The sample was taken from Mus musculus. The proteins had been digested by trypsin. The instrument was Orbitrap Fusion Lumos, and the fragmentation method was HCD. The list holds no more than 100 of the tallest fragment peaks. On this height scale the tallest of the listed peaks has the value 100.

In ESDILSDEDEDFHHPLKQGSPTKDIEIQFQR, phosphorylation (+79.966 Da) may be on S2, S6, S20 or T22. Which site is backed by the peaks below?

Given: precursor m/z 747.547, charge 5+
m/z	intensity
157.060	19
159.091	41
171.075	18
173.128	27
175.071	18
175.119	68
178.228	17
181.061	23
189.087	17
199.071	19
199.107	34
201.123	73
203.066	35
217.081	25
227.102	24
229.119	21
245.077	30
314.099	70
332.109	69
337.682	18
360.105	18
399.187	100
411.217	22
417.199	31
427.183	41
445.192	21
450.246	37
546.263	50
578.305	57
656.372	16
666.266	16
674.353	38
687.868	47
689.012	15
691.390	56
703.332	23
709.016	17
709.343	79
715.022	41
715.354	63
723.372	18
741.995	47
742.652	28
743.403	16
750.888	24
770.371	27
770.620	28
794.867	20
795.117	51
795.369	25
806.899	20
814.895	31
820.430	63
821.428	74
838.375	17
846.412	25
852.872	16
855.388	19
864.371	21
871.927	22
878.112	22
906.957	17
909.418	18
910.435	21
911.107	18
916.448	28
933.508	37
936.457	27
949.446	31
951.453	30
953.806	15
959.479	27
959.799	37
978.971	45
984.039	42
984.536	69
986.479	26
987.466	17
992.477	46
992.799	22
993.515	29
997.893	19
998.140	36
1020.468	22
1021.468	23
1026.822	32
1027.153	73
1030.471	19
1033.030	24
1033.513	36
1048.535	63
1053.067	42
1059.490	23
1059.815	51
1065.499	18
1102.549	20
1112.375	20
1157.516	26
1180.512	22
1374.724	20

S20 carries the modification: ESDILSDEDEDFHHPLKQGS[Phospho]PTKDIEIQFQR. The site that agrees with y11^2 at 687.868 and y11 at 1374.724 is S20 and not T22. The evidence from y17^3 at 689.012, y25^3 at 1030.471 and y17^2 at 1033.030 fits S20 and not S6. The site that agrees with b2 at 217.081, b3 at 332.109 and y17^2 at 1033.030 is S20 and not S2.

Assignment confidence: confident
Peak identities:
- 314.099: b3-H2O
- 984.536: y17-H3PO4^2+i
- 332.109: b3
- 175.119: y1
- 820.430: y6
- 1048.535: y8
- 578.305: y4
- 691.390: y5
- 687.868: y11^2
- 984.039: y17-H3PO4^2
- 427.183: b4-H2O
- 674.353: y5-NH3
- 450.246: y3
- 933.508: y7
- 417.199: a4
- 217.081: b2
- 750.888: y13-H3PO4^2
- 1033.030: y17^2
- 1059.490: y26^3
- 1180.512: b20^2
- 445.192: b4
- 1374.724: y11
- 855.388: y14-NH3^2
- 1030.471: y25^3
- 199.071: b2-H2O
- 337.682: y5-NH3^2
- 360.105: int DED
- 189.087: a2
- 689.012: y17^3